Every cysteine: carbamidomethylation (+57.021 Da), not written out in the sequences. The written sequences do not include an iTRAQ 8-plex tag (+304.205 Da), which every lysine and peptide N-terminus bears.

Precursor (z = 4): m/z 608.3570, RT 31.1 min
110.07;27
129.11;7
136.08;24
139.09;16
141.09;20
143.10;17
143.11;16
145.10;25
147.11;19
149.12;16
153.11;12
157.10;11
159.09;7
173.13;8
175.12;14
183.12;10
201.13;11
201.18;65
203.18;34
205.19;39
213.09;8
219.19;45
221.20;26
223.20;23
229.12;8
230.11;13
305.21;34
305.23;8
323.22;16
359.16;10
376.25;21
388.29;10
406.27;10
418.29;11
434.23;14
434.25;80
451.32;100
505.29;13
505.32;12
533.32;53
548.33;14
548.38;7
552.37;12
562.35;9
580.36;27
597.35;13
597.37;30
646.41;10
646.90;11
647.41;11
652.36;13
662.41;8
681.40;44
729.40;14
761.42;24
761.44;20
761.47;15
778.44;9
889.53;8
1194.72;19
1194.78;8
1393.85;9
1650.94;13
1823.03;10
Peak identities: 451.32 = y1 +K | 580.36 = y2 +E | 681.40 = y3 +T | 434.25 = b1 +E | 533.32 = b2 +V | 646.41 = b3 +L | 761.44 = b4 +D | 597.37 = b5²⁺ +K | 646.90 = b6²⁺ +V | 1393.85 = b7 +T | 761.47 = b8²⁺ +Q | 1650.94 = b9 +E | 562.35 = y2-H2O | 406.27 = a1 | 505.32 = a2 | 305.21 = intact tag
Assignment: EVLDKVTQEVTEK [0.99]
Error: -6.4 ppm; Explained intensity: 38%; Residues the ladder does not order: none

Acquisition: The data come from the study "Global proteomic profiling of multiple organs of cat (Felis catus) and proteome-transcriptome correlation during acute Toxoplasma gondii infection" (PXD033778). Species: Felis catus. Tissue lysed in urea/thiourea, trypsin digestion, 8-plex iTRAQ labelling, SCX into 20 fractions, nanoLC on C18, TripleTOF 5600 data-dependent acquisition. Experimental condition: time: 7 days post-infection. Enzymatic digestion was performed using trypsin. What were the spectra measured on? TripleTOF 5600.